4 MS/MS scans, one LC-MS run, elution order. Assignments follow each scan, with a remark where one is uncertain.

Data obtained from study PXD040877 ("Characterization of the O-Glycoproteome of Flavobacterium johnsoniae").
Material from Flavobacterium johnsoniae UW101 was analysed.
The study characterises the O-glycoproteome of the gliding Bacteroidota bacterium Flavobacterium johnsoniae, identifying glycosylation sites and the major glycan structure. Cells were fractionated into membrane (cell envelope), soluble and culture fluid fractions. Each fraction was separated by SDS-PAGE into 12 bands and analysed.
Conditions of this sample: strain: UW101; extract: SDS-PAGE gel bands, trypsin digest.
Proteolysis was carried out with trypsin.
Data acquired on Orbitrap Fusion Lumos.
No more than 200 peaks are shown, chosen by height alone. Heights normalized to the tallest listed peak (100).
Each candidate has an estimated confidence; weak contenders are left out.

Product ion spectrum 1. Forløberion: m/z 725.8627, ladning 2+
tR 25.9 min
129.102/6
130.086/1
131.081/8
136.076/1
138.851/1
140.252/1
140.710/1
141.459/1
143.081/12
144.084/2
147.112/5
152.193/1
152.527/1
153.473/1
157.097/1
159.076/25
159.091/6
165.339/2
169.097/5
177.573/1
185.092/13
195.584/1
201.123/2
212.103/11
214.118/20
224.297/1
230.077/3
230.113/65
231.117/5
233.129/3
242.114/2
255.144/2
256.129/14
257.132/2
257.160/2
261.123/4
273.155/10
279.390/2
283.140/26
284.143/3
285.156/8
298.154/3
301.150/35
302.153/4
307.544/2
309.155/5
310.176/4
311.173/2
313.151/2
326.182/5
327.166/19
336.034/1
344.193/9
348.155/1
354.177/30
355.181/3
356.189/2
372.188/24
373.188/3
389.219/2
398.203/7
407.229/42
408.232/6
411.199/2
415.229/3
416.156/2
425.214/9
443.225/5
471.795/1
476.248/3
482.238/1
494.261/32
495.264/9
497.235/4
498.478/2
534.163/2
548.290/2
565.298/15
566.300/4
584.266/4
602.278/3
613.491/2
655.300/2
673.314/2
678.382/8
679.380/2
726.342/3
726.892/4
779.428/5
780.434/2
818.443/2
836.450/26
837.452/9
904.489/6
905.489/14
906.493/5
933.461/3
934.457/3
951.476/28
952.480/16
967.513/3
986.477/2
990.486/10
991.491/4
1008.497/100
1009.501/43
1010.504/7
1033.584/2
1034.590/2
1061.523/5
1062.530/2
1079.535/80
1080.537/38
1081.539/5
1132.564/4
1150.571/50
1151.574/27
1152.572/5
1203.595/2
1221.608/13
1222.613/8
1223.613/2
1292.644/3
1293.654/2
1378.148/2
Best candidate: unassigned

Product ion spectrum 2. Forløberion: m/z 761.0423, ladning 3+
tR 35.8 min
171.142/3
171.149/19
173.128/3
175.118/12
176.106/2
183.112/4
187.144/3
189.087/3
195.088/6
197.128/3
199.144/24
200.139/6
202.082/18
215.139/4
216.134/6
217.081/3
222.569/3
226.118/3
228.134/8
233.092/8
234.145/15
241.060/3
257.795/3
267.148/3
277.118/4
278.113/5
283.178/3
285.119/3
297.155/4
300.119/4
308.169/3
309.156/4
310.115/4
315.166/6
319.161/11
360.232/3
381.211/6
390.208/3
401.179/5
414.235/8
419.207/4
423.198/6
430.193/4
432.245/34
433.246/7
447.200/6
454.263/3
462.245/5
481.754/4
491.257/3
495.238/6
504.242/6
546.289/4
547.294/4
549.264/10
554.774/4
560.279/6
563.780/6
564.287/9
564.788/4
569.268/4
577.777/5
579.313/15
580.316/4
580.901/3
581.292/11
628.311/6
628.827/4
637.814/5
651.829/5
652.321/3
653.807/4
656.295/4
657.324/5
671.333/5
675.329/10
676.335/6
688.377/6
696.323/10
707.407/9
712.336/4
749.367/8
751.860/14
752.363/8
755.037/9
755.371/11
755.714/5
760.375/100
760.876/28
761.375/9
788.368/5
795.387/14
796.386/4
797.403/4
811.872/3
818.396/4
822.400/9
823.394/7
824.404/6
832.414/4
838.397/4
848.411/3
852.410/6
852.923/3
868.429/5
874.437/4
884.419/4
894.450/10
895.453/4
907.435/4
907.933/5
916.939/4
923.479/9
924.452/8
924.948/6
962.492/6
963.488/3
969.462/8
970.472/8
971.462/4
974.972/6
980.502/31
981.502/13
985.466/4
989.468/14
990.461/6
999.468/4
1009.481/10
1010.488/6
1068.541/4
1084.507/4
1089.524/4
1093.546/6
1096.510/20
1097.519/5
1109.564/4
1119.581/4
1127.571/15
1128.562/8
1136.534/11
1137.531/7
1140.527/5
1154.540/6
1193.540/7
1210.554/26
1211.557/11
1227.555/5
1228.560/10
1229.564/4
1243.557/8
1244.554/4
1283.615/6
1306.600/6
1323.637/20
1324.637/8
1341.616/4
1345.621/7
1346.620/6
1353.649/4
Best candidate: no reliable match
A peptide near this m/z would explain some peaks: VVLNSDVVDAEFSK/2 at m/z 761.39, with b2 199.144, y2 234.145, y3 381.211, y5 581.292, y6 696.323, y7 795.387, y9 1009.481, y10 1096.510, y11 1210.554, y12 1323.637

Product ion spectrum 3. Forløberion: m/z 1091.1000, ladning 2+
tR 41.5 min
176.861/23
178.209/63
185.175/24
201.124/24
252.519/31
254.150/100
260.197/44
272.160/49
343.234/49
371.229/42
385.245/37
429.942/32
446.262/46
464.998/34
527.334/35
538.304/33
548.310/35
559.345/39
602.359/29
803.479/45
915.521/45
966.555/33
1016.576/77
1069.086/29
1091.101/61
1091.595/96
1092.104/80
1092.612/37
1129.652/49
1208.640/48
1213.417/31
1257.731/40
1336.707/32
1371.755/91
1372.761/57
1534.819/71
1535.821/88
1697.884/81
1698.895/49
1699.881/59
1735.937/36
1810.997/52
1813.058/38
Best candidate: no reliable match

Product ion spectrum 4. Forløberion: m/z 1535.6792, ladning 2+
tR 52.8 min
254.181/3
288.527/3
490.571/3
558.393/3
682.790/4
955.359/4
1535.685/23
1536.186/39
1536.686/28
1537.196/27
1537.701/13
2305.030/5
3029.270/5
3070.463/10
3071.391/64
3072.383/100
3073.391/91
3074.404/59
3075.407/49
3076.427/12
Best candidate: no reliable match